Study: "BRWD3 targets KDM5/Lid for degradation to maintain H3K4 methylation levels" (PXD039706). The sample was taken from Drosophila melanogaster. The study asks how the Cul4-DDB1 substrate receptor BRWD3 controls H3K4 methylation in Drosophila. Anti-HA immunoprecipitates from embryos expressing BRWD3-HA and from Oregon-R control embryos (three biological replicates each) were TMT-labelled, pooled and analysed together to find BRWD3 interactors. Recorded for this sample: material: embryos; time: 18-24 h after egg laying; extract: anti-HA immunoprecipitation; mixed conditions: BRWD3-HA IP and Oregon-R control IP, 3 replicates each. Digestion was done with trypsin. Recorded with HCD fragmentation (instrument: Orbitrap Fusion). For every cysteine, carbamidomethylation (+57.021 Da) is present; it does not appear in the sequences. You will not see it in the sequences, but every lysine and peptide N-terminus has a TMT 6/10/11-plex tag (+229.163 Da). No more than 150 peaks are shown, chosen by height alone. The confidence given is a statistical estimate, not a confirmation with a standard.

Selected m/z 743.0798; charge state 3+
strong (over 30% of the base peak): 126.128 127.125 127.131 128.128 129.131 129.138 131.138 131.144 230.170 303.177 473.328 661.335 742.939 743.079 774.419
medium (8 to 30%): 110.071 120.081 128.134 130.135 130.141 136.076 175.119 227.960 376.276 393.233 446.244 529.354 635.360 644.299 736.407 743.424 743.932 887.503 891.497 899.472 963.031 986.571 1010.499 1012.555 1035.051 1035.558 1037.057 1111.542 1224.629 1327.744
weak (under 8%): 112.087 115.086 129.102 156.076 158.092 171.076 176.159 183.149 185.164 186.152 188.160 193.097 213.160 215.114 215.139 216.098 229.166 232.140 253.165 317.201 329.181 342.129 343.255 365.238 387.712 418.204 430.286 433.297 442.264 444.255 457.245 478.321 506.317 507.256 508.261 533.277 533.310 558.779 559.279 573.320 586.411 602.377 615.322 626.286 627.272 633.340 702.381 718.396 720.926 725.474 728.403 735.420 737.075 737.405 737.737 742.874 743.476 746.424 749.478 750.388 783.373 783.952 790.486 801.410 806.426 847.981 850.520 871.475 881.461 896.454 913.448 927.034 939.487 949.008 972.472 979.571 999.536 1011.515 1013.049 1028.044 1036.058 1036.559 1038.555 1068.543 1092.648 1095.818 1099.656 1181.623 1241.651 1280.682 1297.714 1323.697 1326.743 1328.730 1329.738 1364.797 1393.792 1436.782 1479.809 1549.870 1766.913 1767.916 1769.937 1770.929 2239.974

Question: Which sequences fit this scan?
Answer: TDSQILVLTNLRPEDAGR
Chance of being right: 0.99

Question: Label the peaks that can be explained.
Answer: reporter ion 131.14; prec+++ 743.08; y3 303.18; whole tag 230.17; reporter ion 126.13; reporter ion 131.14; reporter ion 127.13; reporter ion 128.13; b4 661.34; b5 774.42; reporter ion 127.13; reporter ion 129.13; reporter ion 129.14; reporter ion 128.13; y6 644.30; reporter ion 130.14; b6 887.50; reporter ion 130.14; y1 175.12; b15++ 963.03; b2 446.24; y16++ 891.50; b7 986.57; y10-NH3 1111.54; y11-NH3 1224.63; y9-NH3 1010.50; prec-H2O+++ 737.08; y1-NH3 158.09; y4 418.20; int SQ 216.10; imm(R-NH3) 112.09; y12-NH3 1323.70; prec-H2O+++ M+1 737.41; y13-NH3 1436.78; b3 533.28; y17++ 949.01; a4 633.34; a5 746.42; y8++ 457.25; y8-NH3 896.45; b8 1099.66; int LV 213.16; y2-NH3 215.11; y7-NH3 783.37; int LV-CO 185.16; y14-NH3 1549.87; int SQI 329.18; int SQIL 442.26; y15++ 847.98; prec-H2O+++ M+2 737.74; y6-H2O 626.29; y2 232.14; b10-NH3 1297.71; y11 1241.65; y6-NH3 627.27; int LT 215.14; int PED 342.13; y14++ 783.95

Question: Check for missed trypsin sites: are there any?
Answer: No site was missed.

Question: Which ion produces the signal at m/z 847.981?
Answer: The m/z 847.981 peak is y15++, meaning the last 15 residues (QILVLTNLRPEDAGR), charge 2+.

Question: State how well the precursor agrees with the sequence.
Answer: Expected m/z 743.0796; deviation +0.2 ppm.

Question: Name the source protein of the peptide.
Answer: Terribly reduced optic lobes, isoform BD (trol, A0ACD4DAU3), residues 3516 to 3533.